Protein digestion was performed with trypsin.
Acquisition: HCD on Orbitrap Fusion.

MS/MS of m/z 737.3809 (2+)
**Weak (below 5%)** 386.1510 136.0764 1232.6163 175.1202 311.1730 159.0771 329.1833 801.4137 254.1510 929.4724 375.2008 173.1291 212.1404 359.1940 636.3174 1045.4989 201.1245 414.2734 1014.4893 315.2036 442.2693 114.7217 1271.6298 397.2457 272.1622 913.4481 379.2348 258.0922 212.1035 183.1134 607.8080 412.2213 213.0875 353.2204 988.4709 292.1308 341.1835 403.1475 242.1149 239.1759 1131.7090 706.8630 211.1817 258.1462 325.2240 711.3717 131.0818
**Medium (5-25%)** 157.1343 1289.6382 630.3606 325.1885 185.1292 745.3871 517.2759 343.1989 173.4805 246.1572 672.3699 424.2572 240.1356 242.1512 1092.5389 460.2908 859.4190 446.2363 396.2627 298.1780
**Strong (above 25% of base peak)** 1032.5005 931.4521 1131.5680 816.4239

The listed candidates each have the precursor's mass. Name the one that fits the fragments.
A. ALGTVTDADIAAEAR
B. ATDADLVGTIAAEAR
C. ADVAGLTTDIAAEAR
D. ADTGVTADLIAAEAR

A - ALGTVTDADIAAEAR. b and y ions with a match: 17 for A, 6 for B, 7 for C and 6 for D.

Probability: 0.99
Assignments: a2 = 157.13; int. TV-CO = 173.13; y1 = 175.12; int. TV-H2O = 183.11; b2 = 185.13; int. TV = 201.12; int. GTV-H2O = 240.14; b3 = 242.15; y2 = 246.16; int. LGT-H2O = 254.15; int. GTV = 258.15; int. LGT = 272.16; a4 = 315.20; b4-H2O = 325.19; b4 = 343.20; int. GTVT = 359.19; y3 = 375.20; int. TDAD = 403.15; a5 = 414.27; b5-H2O = 424.26; b5 = 442.27; y4 = 446.24; y5 = 517.28; y12-H2O²⁺ = 607.81; y6 = 630.36; y13-H2O²⁺ = 636.32; b8-H2O = 711.37; y7 = 745.39; y8 = 816.42; y9-H2O = 913.45; y9 = 931.45; y10-H2O = 1014.49; y10 = 1032.50; y11 = 1131.57; y12 = 1232.62; y13-H2O = 1271.63; y13 = 1289.64
Probably co-isolated: GTTEQTPC[Carbamidomethyl]QIYQEPDLATR, 3+, precursor 736.68. Ions: b2 = 159.08; y4 = 460.29; y6 = 672.37; y7 = 801.41; y8 = 929.47; y9 = 1092.54